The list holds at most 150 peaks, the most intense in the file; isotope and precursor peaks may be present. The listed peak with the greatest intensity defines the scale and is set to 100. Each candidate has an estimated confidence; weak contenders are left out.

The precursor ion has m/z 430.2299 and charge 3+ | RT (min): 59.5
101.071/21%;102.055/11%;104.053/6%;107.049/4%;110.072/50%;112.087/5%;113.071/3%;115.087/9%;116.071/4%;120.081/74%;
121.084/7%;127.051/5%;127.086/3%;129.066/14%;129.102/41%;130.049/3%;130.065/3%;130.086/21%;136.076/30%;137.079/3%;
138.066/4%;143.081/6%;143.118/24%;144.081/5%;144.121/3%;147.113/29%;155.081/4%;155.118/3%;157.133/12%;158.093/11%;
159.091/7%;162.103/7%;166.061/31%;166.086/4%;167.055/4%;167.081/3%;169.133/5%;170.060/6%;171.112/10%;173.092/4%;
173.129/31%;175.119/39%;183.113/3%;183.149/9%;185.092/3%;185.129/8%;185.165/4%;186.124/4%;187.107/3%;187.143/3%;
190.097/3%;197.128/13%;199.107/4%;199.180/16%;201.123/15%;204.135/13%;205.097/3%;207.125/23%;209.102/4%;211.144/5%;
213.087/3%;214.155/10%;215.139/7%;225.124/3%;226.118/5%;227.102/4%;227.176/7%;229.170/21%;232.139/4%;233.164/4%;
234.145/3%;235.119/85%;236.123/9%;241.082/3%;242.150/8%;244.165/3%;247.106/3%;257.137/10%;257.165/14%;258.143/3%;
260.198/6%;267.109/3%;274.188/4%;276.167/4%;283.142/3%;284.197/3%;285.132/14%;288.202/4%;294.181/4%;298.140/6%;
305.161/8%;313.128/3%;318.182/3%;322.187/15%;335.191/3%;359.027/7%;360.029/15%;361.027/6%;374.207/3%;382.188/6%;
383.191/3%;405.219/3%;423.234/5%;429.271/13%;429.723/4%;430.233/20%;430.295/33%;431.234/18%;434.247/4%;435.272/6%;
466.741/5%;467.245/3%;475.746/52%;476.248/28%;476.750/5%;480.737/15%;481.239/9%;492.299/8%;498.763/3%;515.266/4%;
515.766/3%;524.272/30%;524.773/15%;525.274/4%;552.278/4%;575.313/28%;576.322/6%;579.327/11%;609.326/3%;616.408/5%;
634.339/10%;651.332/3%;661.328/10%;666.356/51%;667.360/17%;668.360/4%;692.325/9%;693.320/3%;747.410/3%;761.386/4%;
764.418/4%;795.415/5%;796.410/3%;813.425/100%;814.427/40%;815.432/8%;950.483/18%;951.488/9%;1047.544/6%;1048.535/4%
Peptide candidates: {"AGLPHFSSGIFR": "confident"}
Modified residues: none
Chemical formula: C60H89N17O15
Theoretical neutral mass: 1287.6724 Da
Bonds covered: 10 of 11
Protein: Glycogen debranching enzyme (AGL, P35573)
Location: 1086-1097
Protein's organism: Homo sapiens
Peak assignments:
a2: 101.071
Imm-H: 110.072
Imm-R-NH3: 112.087
Imm-F: 120.081
Imm-F isotope: 121.084
b2: 129.066
internal GL-CO: 143.118
internal GL-CO isotope: 144.121
y1-NH3: 158.093
internal GL: 171.112
y1: 175.119
internal LP-CO: 183.149
internal PH-CO: 207.125
internal LP: 211.144
a3: 214.155
internal PH: 235.119
internal PH isotope: 236.123
b3: 242.150
internal HF-CO: 257.137
internal SGI: 258.143
internal HF: 285.132
y2-NH3: 305.161
internal GIF: 318.182
y2: 322.187
internal PHF: 382.188
prec+++: 430.233
y3: 435.272
y8-H2O++: 466.741
y8-H2O++ isotope: 467.245
y8++: 475.746
y8++ isotope: 476.248
y8++ 2nd isotope: 476.750
y9-H2O++: 515.266
y9-H2O++ isotope: 515.766
y9++: 524.272
y9++ isotope: 524.773
y9++ 2nd isotope: 525.274
y5: 579.327
y11++: 609.326
y6: 666.356
y6 isotope: 667.360
y6 2nd isotope: 668.360
y7-H2O: 795.415
y7: 813.425
y7 isotope: 814.427
y7 2nd isotope: 815.432
y8: 950.483
y8 isotope: 951.488
y9: 1047.544

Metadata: Sample organism: Homo sapiens. Recorded for this sample: material: liver tissue; method: LC-MS/MS, Q Exactive HF. Peptide fragmentation: HCD.